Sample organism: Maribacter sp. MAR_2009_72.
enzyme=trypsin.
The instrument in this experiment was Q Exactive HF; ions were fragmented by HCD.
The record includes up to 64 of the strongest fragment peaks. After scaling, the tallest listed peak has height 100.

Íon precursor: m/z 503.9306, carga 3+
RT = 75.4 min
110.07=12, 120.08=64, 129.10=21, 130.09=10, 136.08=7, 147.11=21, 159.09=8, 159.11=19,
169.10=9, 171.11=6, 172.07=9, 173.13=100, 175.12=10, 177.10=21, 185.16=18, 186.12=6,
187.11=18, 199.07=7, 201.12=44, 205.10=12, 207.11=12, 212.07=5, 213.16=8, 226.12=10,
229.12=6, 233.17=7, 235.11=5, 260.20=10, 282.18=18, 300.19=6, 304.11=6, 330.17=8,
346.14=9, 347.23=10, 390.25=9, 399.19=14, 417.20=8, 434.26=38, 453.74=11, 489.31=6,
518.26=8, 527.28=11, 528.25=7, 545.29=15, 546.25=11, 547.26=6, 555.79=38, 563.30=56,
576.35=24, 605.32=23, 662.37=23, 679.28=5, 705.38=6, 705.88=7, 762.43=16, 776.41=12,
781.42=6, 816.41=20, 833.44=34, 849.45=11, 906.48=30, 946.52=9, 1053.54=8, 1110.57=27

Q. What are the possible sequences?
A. SLESFLGNVESSLK (99%)

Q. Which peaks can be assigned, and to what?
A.
* 120.08 = imm. F
* 129.10 = y1-H2O+
* 130.09 = y1-NH3+
* 147.11 = y1+
* 171.11 = int. LG
* 172.07 = int. GN
* 173.13 = a2+
* 201.12 = b2+
* 207.11 = int. SF-CO
* 229.12 = int. VE
* 235.11 = int. SF
* 260.20 = y2+
* 330.17 = b3+
* 347.23 = y3+
* 399.19 = b4-H2O+
* 417.20 = b4+
* 434.26 = y4+
* 545.29 = y5-H2O+
* 546.25 = b5-H2O+
* 563.30 = y5+
* 662.37 = y6+
* 776.41 = y7+
* 816.41 = y8-NH3+
* 833.44 = y8+
* 946.52 = y9+
Further peaks fit a co-eluting peptide: VSLVGFGSWSVSKR, 3+, precursor 503.61. Ions: y1+ 175.12, b2+ 187.11, b3+ 300.19, y3+ 390.25, y4+ 489.31, y5+ 576.35, y6+ 762.43, y8+ 906.48, y10+ 1110.57